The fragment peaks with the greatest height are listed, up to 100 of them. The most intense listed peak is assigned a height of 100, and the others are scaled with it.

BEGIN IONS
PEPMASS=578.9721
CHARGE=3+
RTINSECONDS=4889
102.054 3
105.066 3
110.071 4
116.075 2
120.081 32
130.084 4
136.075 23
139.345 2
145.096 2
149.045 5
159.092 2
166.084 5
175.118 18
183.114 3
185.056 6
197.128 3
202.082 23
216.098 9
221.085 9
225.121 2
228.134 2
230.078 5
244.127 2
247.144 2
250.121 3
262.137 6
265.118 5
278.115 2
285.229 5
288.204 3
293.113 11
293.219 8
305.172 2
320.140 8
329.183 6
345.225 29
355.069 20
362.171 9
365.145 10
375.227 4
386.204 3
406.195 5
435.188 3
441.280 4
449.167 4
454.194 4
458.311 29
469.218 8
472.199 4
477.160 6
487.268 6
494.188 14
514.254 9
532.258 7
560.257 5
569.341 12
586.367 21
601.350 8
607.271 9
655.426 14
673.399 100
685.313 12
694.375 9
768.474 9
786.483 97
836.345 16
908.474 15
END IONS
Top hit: SNYELNDILSQLGIR
Chance of being right: 0.99
Modified residues: none | Molecular formula: C75H123N21O26 | Calculated monoisotopic mass: 1733.8948 Da | Share of listed intensity explained: 65% | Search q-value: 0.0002 | Precursor neutral mass: 1733.894 Da
Ions assigned: imm(E) = 102.054 | imm(Y) = 136.075 | y1 = 175.118 | b2-17 = 185.056 | b2 = 202.082 | internal-SQ = 216.098 | internal-LN = 228.134 | internal-ND = 230.078 | internal-YE-28 = 265.118 | internal-NY = 278.115 | y2 = 288.204 | internal-YE = 293.113 | internal-LSQ = 329.183 | y3 = 345.225 | b3 = 365.145 | internal-SQLG = 386.204 | internal-YEL = 406.195 | y4-17 = 441.280 | y4 = 458.311 | b4-17 = 477.160 | b4 = 494.188 | y5-17 = 569.341 | y5 = 586.367 | b5 = 607.271 | y6 = 673.399 | y7-18 = 768.474 | y7 = 786.483 | b7 = 836.345

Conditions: Enzyme used for proteolysis: trypsin.